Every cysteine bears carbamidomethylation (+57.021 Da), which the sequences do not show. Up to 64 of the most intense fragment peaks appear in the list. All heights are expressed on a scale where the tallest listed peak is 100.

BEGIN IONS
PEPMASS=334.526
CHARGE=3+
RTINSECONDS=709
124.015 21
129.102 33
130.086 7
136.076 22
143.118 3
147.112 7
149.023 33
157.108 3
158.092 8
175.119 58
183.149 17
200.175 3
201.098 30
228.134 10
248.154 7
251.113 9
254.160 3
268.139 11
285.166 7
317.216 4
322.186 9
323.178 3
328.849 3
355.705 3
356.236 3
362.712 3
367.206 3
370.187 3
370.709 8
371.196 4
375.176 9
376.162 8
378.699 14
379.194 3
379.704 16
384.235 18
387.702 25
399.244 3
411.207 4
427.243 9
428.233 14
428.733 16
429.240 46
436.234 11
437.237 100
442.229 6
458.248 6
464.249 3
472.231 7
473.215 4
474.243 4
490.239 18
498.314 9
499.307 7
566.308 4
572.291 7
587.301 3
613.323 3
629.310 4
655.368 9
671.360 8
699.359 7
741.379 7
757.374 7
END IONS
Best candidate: KEPSDKAVK - good
PTMs: none | Theoretical neutral mass: 1000.5553 Da | Share of listed intensity explained: 25% | Bonds covered: 5 of 8 | Protein match: Matrin-3 (MATR3, P43243) | Residues whose order the peaks leave open: E2-S4, D5-K6
Explained peaks: y1-18 (129.102), y1-17 (130.086), y1 (147.112), y3 (317.216), parent-17(3+) (328.849), b7-17(2+) (370.187), b7(2+) (378.699), b8(2+) (428.233), y8(2+) (437.237), b4 (442.229)

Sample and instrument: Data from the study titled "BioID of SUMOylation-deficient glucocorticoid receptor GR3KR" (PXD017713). In terms of species, the sample is from Homo sapiens. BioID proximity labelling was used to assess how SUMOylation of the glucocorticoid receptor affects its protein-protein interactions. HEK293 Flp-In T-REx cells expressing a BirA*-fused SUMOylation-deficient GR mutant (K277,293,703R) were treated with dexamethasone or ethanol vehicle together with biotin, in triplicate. Recorded for this sample: strain: Flp-In 293 T-REx; material: cells; genotype: BirA*-GR3KR SUMOylation-deficient glucocorticoid receptor (K277,293,703R), tetracycline-inducible; treatment: vehicle (ethanol); time: 6 h; extract: Strep-Tactin biotin pull-down. Cleaved with trypsin. Recorded with HCD fragmentation (instrument: LTQ Orbitrap Elite).